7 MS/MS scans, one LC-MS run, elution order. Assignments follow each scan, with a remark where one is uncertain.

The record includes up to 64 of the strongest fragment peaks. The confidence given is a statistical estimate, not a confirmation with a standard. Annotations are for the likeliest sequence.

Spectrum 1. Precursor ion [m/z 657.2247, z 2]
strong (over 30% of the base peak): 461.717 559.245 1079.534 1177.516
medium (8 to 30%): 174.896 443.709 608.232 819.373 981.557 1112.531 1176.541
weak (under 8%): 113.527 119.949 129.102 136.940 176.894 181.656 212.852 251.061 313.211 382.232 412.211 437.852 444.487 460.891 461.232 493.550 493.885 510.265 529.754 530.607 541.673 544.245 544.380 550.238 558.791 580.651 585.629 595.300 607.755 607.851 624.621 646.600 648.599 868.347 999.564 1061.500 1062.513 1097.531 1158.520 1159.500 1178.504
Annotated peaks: [(559.245, "y4+"), (608.232, "precursor-H3PO4++")]
Best hit: VS[+79.9663]GYS[+79.9663]TC[+57.0215]HSR
Match confidence: 15%
Other contenders: VSGY[+79.9663]S[+79.9663]TC[+57.0215]HSR (15%); VS[+79.9663]GY[+79.9663]STC[+57.0215]HSR (10%); VS[+79.9663]GYST[+79.9663]C[+57.0215]HSR (5%)
The peaks do not settle the modification site.
Precursor neutral mass: 1312.435 Da

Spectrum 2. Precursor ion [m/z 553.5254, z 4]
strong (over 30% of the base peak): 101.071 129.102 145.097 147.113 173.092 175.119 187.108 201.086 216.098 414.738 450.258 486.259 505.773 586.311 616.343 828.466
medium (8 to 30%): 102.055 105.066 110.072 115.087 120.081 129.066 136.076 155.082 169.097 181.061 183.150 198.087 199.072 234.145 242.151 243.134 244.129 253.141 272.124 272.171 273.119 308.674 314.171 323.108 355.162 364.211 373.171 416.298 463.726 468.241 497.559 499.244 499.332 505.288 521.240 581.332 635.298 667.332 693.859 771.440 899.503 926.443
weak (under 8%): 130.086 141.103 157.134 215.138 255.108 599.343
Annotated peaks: [(175.119, "y1+"), (416.298, "y3+"), (926.443, "y8+"), (463.726, "y8++"), (499.244, "y9++"), (635.298, "y12++"), (173.092, "b2+"), (244.129, "b3+"), (373.171, "b4+"), (486.259, "b5+"), (599.343, "b6+"), (499.332, "y4-H3PO4+"), (771.440, "y7-H3PO4+"), (828.466, "y8-H3PO4+"), (414.738, "y8-H3PO4++"), (899.503, "y9-H3PO4+"), (450.258, "y9-H3PO4++"), (586.311, "y12-H3PO4++"), (693.859, "y14-H3PO4++"), (155.082, "b2-H2O+"), (355.162, "b4-H2O+"), (468.241, "b5-H2O+"), (581.332, "b6-H2O+"), (145.097, "a2+"), (129.066, "internal AG"), (198.087, "internal QS-H2O"), (201.086, "internal AE"), (215.138, "internal EL-CO"), (216.098, "internal QS"), (242.151, "internal LQ"), (243.134, "internal EL"), (255.108, "internal SQG-H2O"), (272.124, "internal AAE"), (273.119, "internal SQG"), (314.171, "internal AEL"), (101.071, "imm Q"), (102.055, "imm E")]
Best hit: TAAELLQSQGSQAGGSQT[+79.9663]LKR
Match confidence: 75%
Other contenders: TAAELLQSQGSQAGGS[+79.9663]QTLKR (20%)
The peaks do not settle the modification site.
Organism: Homo sapiens
Precursor neutral mass: 2210.072 Da

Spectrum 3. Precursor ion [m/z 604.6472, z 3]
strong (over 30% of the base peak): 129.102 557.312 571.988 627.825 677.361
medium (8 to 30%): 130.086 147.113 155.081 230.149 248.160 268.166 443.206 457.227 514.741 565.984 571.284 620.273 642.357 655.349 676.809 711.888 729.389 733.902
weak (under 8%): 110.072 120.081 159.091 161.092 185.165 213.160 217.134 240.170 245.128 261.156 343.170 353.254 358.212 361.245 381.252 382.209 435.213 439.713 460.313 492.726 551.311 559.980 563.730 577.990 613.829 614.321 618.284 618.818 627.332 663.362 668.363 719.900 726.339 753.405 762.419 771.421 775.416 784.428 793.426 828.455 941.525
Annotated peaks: [(147.113, "y1+"), (248.160, "y2+"), (361.245, "y3+"), (460.313, "y4+"), (563.730, "b9++"), (620.273, "b10++"), (676.809, "b11++"), (129.102, "y1-H2O+"), (130.086, "y1-NH3+"), (230.149, "y2-H2O+"), (642.357, "y11-NH3++"), (343.170, "b6-H3PO4++"), (457.227, "b8-H3PO4++"), (514.741, "b9-H3PO4++"), (571.284, "b10-H3PO4++"), (627.825, "b11-H3PO4++"), (677.361, "b12-H3PO4++"), (733.902, "b13-H3PO4++"), (784.428, "b14-H3PO4++"), (571.988, "precursor-H3PO4+++"), (185.165, "internal IV-CO"), (213.160, "internal IV")]
Best hit: S[+79.9663]TSRDRLDDIIVLTK
Match confidence: 45%
Other contenders: STS[+79.9663]RDRLDDIIVLTK (35%); ST[+79.9663]SRDRLDDIIVLTK (15%)
The peaks do not settle the modification site.
Organism: Homo sapiens
Precursor neutral mass: 1810.920 Da

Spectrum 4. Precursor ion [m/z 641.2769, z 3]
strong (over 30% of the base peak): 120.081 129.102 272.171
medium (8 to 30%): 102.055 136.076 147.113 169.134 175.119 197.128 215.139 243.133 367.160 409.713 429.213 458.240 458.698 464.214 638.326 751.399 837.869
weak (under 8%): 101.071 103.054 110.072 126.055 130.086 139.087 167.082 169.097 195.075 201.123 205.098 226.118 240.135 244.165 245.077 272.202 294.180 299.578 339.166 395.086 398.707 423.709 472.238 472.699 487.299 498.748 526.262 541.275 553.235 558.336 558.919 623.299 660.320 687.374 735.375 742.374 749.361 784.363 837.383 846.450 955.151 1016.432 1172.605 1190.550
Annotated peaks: [(175.119, "y1+"), (272.171, "y2+"), (541.275, "y5+"), (638.326, "y6+"), (735.375, "y7+"), (243.133, "b2+"), (215.139, "a2+"), (367.160, "internal PPGD"), (464.214, "internal PPPGD"), (102.055, "imm E"), (136.076, "imm Y")]
Best hit: LEPVYS[+79.9663]PPGS[+79.9663]PPPGDPR
Match confidence: 85%
Intensity explained: 38%
Backbone bonds with an ion: 6 of 16
Organism: Homo sapiens
Precursor neutral mass: 1920.809 Da

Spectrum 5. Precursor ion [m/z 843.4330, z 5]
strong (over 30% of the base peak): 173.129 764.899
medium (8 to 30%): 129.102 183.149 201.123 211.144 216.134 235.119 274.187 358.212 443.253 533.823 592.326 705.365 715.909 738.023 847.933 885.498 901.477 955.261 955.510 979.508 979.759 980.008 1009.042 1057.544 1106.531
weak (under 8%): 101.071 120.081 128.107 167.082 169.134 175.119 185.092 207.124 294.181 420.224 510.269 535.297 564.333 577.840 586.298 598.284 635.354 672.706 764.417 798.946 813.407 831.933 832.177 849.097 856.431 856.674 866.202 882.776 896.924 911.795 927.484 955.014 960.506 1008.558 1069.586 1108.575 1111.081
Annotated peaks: [(175.119, "y1+"), (274.187, "y2+"), (533.823, "y9++"), (764.899, "y13++"), (510.269, "y13+++"), (896.924, "y15++"), (598.284, "y15+++"), (1106.531, "y19++"), (738.023, "y19+++"), (201.123, "b2+"), (635.354, "b12++"), (715.909, "y13-H3PO4++"), (847.933, "y15-H3PO4++"), (1057.544, "y19-H3PO4++"), (173.129, "a2+"), (167.082, "internal PS-H2O"), (183.149, "internal PL-CO"), (185.092, "internal PS"), (207.124, "internal PH-CO"), (211.144, "internal PL"), (216.134, "internal SK"), (235.119, "internal PH"), (294.181, "internal PPV"), (358.212, "internal PLF"), (420.224, "internal PPPQ"), (592.326, "internal PLFPH"), (101.071, "imm Q"), (120.081, "imm F")]
Best hit: TVPLFPHPPVPSLSTSESKPPPQPS[+79.9663]PPTS[+79.9663]PVRTPLEVR
Match confidence: 50%
Other contenders: TVPLFPHPPVPSLSTSESKPPPQPS[+79.9663]PPT[+79.9663]SPVRTPLEVR (5%)
The peaks do not settle the modification site.
Precursor neutral mass: 4212.129 Da

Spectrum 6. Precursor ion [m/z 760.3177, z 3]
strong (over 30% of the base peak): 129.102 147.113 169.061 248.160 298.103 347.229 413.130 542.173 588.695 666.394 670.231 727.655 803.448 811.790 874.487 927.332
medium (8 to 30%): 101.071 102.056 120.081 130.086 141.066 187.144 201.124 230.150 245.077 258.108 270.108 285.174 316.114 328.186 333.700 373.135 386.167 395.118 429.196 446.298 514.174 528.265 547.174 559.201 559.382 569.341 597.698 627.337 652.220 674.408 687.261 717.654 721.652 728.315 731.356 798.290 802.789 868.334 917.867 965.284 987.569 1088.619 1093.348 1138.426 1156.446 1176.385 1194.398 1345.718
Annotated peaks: [(147.113, "y1+"), (248.160, "y2+"), (347.229, "y3+"), (446.298, "y4+"), (559.382, "y5+"), (674.408, "y6+"), (803.448, "y7+"), (874.487, "y8+"), (987.569, "y9+"), (129.102, "y1-H2O+"), (130.086, "y1-NH3+"), (230.150, "y2-H2O+"), (965.284, "b8-H2O+"), (1093.348, "b9-H2O+"), (1194.398, "b10-H3PO4+"), (727.655, "precursor-H3PO4+++"), (298.103, "internal AED-H2O"), (316.114, "internal AED"), (328.186, "internal DLV"), (373.135, "internal DEQ"), (386.167, "internal EQQ"), (429.196, "internal IAED"), (101.071, "imm Q"), (102.056, "imm E")]
Best hit: S[+79.9663]GEDEQQEQT[+79.9663]IAEDLVVTK
Match confidence: 99%
Intensity explained: 47%
Backbone bonds with an ion: 9 of 18
Organism: Homo sapiens
Precursor neutral mass: 2277.931 Da

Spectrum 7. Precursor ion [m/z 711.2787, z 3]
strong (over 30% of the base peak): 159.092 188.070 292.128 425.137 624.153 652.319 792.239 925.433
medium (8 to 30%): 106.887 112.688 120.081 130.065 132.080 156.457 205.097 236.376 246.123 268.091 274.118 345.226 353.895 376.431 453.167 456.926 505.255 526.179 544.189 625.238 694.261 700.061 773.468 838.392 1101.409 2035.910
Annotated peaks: [(345.226, "y3+"), (505.255, "y4+"), (652.319, "y5+"), (838.392, "y6+"), (925.433, "y7+"), (544.189, "b5-H3PO4+"), (624.153, "b5-H2O+"), (246.123, "internal SW-CO"), (274.118, "internal SW"), (120.081, "imm F"), (159.092, "imm W")]
Best hit: [+42.0106]-SSS[+79.9663]EEVS[+79.9663]WISWFC[+57.0215]GLR
Match confidence: 30%
Other contenders: [+42.0106]-SS[+79.9663]SEEVS[+79.9663]WISWFC[+57.0215]GLR (25%); [+42.0106]-S[+79.9663]SSEEVS[+79.9663]WISWFC[+57.0215]GLR (20%)
The peaks do not settle the modification site.
Precursor neutral mass: 2130.814 Da

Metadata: This one is from Homo sapiens. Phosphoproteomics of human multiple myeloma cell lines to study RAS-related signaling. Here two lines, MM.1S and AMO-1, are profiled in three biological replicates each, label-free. Sample details: health: multiple myeloma; strain: MM.1S; extract: phosphopeptide enrichment (Fe3+-IMAC). Protein digestion was performed with trypsin. MS/MS on Q Exactive Plus, fragmentation by HCD.